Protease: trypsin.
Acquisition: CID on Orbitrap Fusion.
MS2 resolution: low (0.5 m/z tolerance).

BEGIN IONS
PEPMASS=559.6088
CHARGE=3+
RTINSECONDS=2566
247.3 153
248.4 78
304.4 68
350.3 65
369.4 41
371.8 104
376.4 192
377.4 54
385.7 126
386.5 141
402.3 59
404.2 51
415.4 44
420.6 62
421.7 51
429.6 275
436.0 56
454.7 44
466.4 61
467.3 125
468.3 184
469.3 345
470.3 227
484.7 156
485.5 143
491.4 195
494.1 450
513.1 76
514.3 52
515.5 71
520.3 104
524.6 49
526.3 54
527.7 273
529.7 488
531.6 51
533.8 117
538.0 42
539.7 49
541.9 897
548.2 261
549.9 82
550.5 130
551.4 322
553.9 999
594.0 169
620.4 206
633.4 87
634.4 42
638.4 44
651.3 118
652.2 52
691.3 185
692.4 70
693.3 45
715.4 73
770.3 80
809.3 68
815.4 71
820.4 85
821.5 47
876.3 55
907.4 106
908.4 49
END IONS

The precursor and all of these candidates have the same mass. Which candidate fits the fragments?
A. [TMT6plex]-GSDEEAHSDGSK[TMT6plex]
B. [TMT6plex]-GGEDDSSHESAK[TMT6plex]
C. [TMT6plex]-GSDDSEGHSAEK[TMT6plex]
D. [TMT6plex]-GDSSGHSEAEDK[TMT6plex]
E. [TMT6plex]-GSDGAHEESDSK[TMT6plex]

The answer is D, [TMT6plex]-GDSSGHSEAEDK[TMT6plex]. Matched b and y ions by option: 4 for A, 2 for B, 8 for C, 18 for D and 5 for E.

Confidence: 99%
Fragment ions: p-H2O 3+ 553.9, b(9) 2+ 529.7, b(8) 2+ 494.1, y(8) 2+ 551.4, b(7) 2+ 429.6, y(3) 620.4, y(2) 491.4, y(1) 376.4, y(4) 691.3, b(10) 2+ 594.0, b(6) 2+ 385.7, b(11) 2+ 651.3, y(6) 907.4, b(9)-H2O 2+ 520.3, b(5) 633.4, y(5) 820.4, b(6) 770.3, y(4) isotope 692.4, b(2) 402.3, y(1) isotope 377.4, y(6) isotope 908.4, y(5) isotope 821.5, y(10) 2+ 638.4, b(5) isotope 634.4